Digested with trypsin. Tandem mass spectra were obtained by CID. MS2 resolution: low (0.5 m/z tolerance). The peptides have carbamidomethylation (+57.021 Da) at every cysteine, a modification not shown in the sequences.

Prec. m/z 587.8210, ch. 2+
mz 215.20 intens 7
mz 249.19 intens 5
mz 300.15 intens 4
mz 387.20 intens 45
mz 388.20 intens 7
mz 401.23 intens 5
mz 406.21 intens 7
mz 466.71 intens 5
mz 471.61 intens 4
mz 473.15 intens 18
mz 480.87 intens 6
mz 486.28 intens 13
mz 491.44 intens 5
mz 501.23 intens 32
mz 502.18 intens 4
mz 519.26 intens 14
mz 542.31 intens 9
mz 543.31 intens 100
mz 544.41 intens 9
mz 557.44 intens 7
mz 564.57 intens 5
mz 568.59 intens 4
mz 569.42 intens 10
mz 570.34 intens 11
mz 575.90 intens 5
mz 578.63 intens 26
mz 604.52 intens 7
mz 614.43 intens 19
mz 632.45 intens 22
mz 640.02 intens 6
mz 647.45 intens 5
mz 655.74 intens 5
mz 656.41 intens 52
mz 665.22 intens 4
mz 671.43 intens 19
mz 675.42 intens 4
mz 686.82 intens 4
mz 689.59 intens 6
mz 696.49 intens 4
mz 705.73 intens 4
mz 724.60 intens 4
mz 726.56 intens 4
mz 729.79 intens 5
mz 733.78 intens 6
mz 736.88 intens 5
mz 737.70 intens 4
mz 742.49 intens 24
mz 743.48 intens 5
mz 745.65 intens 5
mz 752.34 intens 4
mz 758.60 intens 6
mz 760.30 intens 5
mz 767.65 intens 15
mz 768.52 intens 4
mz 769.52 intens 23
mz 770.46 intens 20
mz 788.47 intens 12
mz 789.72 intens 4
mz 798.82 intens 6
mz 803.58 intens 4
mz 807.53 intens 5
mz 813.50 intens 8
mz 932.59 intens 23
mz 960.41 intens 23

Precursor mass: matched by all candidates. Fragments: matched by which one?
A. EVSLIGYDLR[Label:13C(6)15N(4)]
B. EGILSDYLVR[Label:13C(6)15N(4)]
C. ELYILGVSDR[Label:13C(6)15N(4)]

Select C (ELYILGVSDR[Label:13C(6)15N(4)]). Match counts for b and y ions: 2 for A, 2 for B and 13 for C.

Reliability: 99%
Annotation: 215.20: a2, 300.15: y2, 387.20: y3, 406.21: b3, 486.28: y4, 501.23: b4-H2O, 502.18: b4-H2O isotope, 519.26: b4, 543.31: y5, 544.41: y5 isotope, 614.43: b5-H2O, 632.45: b5, 656.41: y6, 671.43: b6-H2O, 769.52: y7, 788.47: b7, 932.59: y8